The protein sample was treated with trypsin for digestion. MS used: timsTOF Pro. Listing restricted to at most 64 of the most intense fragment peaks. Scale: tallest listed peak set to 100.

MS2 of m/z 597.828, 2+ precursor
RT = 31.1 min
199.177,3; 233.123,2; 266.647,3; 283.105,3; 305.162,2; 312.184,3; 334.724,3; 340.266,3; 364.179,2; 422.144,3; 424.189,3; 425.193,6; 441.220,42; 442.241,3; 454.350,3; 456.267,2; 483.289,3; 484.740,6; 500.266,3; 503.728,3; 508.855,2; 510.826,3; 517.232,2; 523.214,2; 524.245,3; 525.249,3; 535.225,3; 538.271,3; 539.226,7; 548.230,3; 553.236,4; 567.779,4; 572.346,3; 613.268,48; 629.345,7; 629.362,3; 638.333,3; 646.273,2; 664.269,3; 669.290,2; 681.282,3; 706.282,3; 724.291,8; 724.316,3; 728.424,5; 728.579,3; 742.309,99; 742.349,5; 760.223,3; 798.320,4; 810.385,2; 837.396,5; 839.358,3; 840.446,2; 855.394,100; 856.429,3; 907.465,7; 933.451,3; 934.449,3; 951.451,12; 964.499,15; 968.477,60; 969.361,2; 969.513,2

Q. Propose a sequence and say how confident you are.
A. LLIIEGDHER [confident]

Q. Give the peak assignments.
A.
- 199.177: a2
- 424.189: y3-NH3
- 441.220: y3
- 484.740: y8 2+
- 613.268: y5
- 742.309: y6
- 855.394: y7
- 951.451: y8-NH3
- 968.477: y8

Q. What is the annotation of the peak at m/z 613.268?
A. The annotation at m/z 613.268 is y5, which stands for the last 5 residues (GDHER), charge 1+.

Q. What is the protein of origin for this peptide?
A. Tropomyosin 3 (LOC110496358, A0A8C7VJF8, Oncorhynchus mykiss), residues 169 to 178 (not unique: other genes encoding it, 5).

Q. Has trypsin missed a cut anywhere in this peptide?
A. Zero.